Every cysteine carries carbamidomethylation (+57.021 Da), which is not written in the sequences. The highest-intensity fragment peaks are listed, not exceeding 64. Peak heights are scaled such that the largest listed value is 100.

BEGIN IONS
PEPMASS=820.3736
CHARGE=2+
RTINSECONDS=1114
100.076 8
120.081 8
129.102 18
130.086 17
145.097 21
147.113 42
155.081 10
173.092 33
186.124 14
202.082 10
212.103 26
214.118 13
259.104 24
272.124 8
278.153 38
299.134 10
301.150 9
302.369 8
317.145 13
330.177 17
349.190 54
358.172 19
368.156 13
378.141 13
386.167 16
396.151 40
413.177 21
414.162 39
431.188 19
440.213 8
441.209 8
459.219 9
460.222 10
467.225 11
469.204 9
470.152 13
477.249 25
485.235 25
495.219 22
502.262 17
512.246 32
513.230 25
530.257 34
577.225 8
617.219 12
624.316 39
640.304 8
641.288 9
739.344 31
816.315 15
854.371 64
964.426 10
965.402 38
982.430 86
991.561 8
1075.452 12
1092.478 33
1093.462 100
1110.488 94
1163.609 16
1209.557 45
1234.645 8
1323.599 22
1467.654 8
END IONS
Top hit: ATGSNVQQDDFQAMK - high
Monoisotopic mass: 1638.7308 Da
Precursor error: +1.1 ppm
Observed mass: 1638.733 Da
Order taken from the database: A1-T2, G3-S4
Ion assignments: y9-NH3 at 1093.462, y9 at 1110.488, y8 at 982.430, y7 at 854.371, y3 at 349.190, y10 at 1209.557, y1 at 147.113, b5-NH3 at 414.162, y5 at 624.316, y2 at 278.153, y8-NH3 at 965.402, b6 at 530.257, y9-H2O at 1092.478, b2 at 173.092, b6-H2O at 512.246, y6 at 739.344, b3-H2O at 212.103, y4 at 477.249, b6-NH3 at 513.230, int(GSN) at 259.104, y11 at 1323.599, a2 at 145.097, b5-H2O at 413.177, b5 at 431.188, int(GSNV) at 358.172, y1-H2O at 129.102, a6 at 502.262, y1-NH3 at 130.086, int(NV-CO) at 186.124, b4 at 317.145, int(NV) at 214.118, int(SN) at 202.082, b2-H2O at 155.081, y8-H2O at 964.426, b4-H2O at 299.134, y4-NH3 at 460.222, b7-NH3 at 641.288, int(SNV) at 301.150, b7-H2O at 640.304, y13 at 1467.654, immonium F at 120.081

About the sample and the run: Sample species: Legionella pneumophila. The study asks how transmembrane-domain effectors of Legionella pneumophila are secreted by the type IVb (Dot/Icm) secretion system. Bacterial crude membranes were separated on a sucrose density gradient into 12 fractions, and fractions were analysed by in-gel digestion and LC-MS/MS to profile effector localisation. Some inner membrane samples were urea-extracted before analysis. Enzymatic digestion was performed using trypsin. Recorded with HCD fragmentation (instrument: Q Exactive).